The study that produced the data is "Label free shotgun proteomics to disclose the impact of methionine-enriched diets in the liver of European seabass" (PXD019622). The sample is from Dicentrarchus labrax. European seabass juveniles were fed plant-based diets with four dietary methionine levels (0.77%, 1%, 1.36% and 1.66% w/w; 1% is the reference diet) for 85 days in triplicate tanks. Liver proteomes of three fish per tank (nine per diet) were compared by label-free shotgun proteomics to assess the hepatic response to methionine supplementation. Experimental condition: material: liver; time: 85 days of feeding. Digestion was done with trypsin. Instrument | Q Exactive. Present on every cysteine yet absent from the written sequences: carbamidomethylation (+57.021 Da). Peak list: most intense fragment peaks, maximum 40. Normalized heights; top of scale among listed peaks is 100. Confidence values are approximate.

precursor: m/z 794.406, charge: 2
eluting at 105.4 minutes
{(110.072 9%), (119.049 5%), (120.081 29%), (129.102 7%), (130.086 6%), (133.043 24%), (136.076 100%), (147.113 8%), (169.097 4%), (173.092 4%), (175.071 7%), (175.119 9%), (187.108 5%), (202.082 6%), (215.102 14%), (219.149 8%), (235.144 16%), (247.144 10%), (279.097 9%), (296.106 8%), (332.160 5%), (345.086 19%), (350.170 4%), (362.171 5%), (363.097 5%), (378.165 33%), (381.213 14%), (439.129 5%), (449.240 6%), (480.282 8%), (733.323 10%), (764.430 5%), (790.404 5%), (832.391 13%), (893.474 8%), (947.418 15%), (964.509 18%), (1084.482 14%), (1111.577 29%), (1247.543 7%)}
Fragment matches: 147.11: y1 +K, 381.21: y3 +AY, 480.28: y4 +V, 764.43: y7 +NGL, 893.47: y8 +E, 964.51: y9 +A, 1111.58: y10 +F, 215.10: b2 +VD, 378.17: b3 +Y, 129.10: y1-H2O, 130.09: y1-NH3, 187.11: a2, 350.17: a3, 219.15: int. VF-CO, 247.14: int. VF, 279.10: int. DY, 120.08: Imm-F, 136.08: Imm-Y
Top hit: VDYVFAENGLVAYK
Probability: 99%
Competing matches: nothing close
Modified residues: none
Elemental formula: C75H110N16O22
Monoisotopic mass: 1586.7981 Da
Backbone bonds with an ion: 9 of 13
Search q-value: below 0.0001
From protein: Phosphomannomutase (pmm2, A0A8P4K2Y2)
Residues: 67-80
Taxon: Dicentrarchus labrax
Precursor neutral mass: 1586.797 Da
Stretches of unproven order: V1-D2, N8-L10, A12-Y13